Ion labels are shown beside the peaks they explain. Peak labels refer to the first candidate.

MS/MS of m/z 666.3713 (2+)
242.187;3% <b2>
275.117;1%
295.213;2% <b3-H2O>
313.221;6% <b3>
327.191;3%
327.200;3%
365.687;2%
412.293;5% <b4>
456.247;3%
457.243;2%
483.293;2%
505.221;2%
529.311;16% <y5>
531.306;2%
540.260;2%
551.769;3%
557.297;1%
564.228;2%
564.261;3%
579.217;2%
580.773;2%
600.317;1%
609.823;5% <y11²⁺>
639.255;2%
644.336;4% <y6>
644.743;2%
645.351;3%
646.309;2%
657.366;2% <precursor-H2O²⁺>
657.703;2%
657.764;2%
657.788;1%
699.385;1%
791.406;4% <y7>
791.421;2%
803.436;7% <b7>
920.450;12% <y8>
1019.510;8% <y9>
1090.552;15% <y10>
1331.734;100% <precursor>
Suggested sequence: LKAVEFDPVTGR (confidence 99%)
Modified residues: none; Monoisotopic mass: 1330.7245 Da; Mass error: +2.7 ppm; Cleavages seen: 7 of 11; Precursor neutral mass: 1330.728 Da

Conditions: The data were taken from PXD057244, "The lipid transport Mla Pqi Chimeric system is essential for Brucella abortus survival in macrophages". Sample organism: Brucella abortus. Experimental condition: material: cell lysate; extract: Strep-tag affinity pull-down of MpcA (MagStrep XT beads). The protease used was trypsin. Analysis was carried out on timsTOF Pro.